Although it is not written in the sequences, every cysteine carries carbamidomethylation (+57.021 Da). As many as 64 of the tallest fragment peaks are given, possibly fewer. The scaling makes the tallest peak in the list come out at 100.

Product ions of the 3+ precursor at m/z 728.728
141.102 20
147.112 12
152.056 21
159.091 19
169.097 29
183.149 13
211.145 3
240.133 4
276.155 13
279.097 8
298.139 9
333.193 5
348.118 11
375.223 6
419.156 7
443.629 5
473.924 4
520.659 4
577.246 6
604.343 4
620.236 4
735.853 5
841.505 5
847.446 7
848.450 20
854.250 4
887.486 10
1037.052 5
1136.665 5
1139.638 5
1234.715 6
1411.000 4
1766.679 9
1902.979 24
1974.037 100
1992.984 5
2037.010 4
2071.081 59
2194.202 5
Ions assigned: 147.112 [y1]; 276.155 [y2]; 375.223 [y3]; 887.486 [y15++]; 1902.979 [y16]; 1974.037 [y17]; 2071.081 [y18]; 211.145 [b2]; 183.149 [a2]; 141.102 [int PA-CO]; 169.097 [int PA]; 240.133 [int PAA]; 298.139 [int PAE]; 159.091 [imm(W)]
Best match: LPAEFESDRIWPAALIVEK
Conf.: high
Theoretical neutral mass: 2183.1627 Da
Intensity explained: 66%
Bond coverage: 7 of 18
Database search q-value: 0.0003
Protein's organism: Caenorhabditis elegans
Neutral mass: 2183.162 Da

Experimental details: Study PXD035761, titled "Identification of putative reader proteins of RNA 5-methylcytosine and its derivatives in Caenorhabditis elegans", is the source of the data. organism=Caenorhabditis elegans. The sample was digested using trypsin. The data come from Q Exactive. These are deconvoluted peaks, so an ion of higher charge, the precursor included, can appear at its 1+ m/z.